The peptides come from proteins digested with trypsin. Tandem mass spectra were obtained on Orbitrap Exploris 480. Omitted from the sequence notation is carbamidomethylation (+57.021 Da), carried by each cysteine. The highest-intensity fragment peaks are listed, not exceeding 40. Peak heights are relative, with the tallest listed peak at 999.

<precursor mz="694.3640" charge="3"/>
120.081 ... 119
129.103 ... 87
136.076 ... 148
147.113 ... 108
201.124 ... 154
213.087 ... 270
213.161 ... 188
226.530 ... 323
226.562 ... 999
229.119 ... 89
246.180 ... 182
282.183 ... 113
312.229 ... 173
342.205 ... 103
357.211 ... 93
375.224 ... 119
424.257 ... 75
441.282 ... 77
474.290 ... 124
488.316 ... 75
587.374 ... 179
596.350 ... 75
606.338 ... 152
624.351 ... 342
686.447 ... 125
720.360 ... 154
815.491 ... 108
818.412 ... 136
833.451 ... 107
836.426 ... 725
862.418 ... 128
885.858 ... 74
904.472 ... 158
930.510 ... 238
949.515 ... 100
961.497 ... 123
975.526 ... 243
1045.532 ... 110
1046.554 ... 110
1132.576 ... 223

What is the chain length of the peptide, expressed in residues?
18 amino acid residues.

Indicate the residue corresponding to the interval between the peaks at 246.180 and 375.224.
It works out to 129.044, which fits glutamate (E) (residue mass 129.043).

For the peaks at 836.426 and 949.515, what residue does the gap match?
Observed 113.089, residue mass 113.084, matched to leucine or isoleucine (L/I).

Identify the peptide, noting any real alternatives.
EQRPIPDISDDEVLVEVK [0.99]

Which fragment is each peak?
147.113 (y1) | 246.180 (y2) | 375.224 (y3) | 474.290 (y4) | 587.374 (y5) | 686.447 (y6) | 815.491 (y7) | 930.510 (y8) | 1045.532 (y9) | 1132.576 (y10) | 624.351 (b5) | 836.426 (b7) | 949.515 (b8) | 129.103 (y1-H2O) | 357.211 (y3-H2O) | 720.360 (y13-H2O^2) | 606.338 (b5-H2O) | 818.412 (b7-H2O) | 596.350 (a5) | 201.124 (internal IS) | 213.087 (internal PD) | 213.161 (internal VL) | 229.119 (internal DI) | 312.229 (internal VLV) | 342.205 (internal EVL)

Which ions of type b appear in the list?
b5, b7 and b8.